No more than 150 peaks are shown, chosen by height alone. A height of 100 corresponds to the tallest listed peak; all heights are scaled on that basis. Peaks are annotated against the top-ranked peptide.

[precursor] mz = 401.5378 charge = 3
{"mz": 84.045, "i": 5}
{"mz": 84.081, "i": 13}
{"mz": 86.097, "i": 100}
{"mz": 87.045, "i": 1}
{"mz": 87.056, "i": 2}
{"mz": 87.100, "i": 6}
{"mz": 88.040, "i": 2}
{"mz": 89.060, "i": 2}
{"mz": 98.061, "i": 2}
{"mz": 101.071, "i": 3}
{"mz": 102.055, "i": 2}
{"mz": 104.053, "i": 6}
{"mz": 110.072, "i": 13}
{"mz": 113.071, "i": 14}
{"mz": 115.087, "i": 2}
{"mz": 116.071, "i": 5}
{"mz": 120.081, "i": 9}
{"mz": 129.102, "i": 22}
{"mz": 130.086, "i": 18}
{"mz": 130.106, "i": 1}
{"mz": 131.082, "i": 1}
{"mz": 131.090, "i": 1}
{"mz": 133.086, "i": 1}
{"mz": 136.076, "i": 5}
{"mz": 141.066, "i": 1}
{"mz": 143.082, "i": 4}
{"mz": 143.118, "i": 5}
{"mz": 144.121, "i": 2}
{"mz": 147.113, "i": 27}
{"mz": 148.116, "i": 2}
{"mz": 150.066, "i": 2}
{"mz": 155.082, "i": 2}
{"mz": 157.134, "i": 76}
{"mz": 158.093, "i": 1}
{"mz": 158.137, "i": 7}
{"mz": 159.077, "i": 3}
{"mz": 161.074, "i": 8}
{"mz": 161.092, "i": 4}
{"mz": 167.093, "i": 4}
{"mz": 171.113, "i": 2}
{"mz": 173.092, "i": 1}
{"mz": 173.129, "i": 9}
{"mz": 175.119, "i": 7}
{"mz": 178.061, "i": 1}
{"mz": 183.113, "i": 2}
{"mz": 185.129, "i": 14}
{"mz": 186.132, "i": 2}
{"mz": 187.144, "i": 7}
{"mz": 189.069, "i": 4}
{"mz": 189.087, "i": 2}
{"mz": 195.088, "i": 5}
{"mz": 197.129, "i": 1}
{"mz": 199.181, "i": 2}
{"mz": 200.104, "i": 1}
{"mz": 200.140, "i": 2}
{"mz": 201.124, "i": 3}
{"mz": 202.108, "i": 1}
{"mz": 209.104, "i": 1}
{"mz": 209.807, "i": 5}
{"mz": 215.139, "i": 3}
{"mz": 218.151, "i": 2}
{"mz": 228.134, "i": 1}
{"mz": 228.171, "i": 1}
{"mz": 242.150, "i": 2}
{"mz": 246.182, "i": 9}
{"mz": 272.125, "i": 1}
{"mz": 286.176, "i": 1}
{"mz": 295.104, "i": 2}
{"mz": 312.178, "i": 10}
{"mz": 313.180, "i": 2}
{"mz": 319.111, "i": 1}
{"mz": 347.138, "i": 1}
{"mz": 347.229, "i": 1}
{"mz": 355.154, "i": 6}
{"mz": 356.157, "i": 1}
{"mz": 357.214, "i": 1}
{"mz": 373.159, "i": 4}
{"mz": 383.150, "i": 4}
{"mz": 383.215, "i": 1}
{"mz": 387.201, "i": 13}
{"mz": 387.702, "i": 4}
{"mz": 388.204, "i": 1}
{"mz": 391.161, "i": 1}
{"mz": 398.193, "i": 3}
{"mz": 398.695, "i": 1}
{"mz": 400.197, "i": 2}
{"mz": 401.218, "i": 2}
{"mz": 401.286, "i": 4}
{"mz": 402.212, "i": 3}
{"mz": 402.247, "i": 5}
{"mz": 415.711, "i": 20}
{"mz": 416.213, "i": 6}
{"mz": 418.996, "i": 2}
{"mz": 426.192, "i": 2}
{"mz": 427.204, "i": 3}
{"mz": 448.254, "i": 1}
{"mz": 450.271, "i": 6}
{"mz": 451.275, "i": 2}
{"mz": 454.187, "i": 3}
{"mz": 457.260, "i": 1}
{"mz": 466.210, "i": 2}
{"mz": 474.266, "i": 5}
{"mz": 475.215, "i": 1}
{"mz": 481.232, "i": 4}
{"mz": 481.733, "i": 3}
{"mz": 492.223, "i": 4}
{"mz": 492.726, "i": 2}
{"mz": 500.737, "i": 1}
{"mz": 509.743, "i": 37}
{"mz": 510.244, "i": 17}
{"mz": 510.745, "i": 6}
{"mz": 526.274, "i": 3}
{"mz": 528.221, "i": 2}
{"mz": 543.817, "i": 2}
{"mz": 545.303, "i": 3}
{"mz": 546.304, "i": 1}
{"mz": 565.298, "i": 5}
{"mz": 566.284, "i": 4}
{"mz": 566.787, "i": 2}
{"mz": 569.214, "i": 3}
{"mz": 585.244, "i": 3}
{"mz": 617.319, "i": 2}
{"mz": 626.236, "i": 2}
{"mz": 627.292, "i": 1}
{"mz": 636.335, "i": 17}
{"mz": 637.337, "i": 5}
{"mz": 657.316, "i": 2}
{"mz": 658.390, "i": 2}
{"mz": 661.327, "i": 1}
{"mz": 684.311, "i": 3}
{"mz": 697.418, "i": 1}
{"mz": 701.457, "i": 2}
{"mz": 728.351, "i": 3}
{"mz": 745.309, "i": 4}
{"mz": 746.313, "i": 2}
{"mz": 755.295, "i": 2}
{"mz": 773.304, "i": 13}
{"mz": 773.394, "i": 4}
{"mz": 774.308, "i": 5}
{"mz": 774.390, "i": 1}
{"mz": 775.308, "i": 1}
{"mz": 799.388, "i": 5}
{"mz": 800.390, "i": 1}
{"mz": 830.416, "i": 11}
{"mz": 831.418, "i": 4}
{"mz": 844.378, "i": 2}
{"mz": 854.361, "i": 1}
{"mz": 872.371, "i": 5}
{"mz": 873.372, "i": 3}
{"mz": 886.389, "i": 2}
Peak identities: 147.113 -> y1 +K; 246.182 -> y2 +V; 197.129 -> y3^2 +F; 450.271 -> y4 +G; 565.298 -> y5 +D; 636.335 -> y6 +A; 773.394 -> y7 +H; 387.201 -> y7^2; 830.416 -> y8 +G; 415.711 -> y8^2; 481.232 -> y9^2 +M; 509.743 -> y10^2 +G; 566.284 -> y11^2 +L; 185.129 -> b2 +AL; 242.150 -> b3 +G; 129.102 -> y1-H2O; 130.086 -> y1-NH3; 228.171 -> y2-H2O; 500.737 -> y10-H2O^2; 157.134 -> a2; 143.118 -> LG-CO internal; 161.074 -> GM-CO internal; 167.093 -> GH-CO internal; 171.113 -> LG internal; 189.069 -> GM internal; 195.088 -> GH internal; 209.104 -> HA internal; 383.150 -> GMGH internal; 391.161 -> ADGF internal; 84.081 -> Imm-K-NH3; 86.097 -> Imm-L/I; 88.040 -> Imm-D; 104.053 -> Imm-M; 110.072 -> Imm-H; 120.081 -> Imm-F; 87.100 -> Imm-L/I M+1; 130.106 -> y1-H2O M+1; 131.090 -> y1-NH3 M+1; 148.116 -> y1 M+1; 158.137 -> a2 M+1; 186.132 -> b2 M+1; 387.702 -> y7^2 M+1; 388.204 -> y7^2 M+2; 416.213 -> y8^2 M+1; 451.275 -> y4 M+1; 481.733 -> y9^2 M+1; 510.244 -> y10^2 M+1; 510.745 -> y10^2 M+2; 566.787 -> y11^2 M+1; 637.337 -> y6 M+1; 831.418 -> y8 M+1
First choice: ALGMGHADGFVK 99%
Formula: C53H83N15O15S
Calculated monoisotopic mass: 1201.5914 Da
Precursor mass error: +0.2 ppm
Matched intensity: 67%
Cleavages seen: 11 of 11
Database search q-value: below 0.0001
Protein: Dihydrolipoyl dehydrogenase (odhL, P52992)
Taxon: Cupriavidus necator

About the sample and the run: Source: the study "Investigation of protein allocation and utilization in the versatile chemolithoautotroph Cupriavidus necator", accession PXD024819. The sample originates from Cupriavidus necator H16. The study asks how the chemolithoautotroph Cupriavidus necator H16 allocates its proteome across growth conditions. Cells were grown in chemostats limited by fructose, formate, succinate or ammonium, with the dilution (growth) rate raised stepwise from 0.05 to 0.25 per hour. Steady-state proteomes were quantified label-free and used to constrain a resource balance analysis model. Sample details: strain: H16 (DSM 428); genome: GCA_000009285.2; material: whole cells; setting: chemostat steady state; medium: minimal medium, ammonium limitation (fructose carbon source); dilution rate: 0.25 per hour. Digestion of the proteins employed trypsin. Spectra from Q Exactive HF, fragmentation method HCD.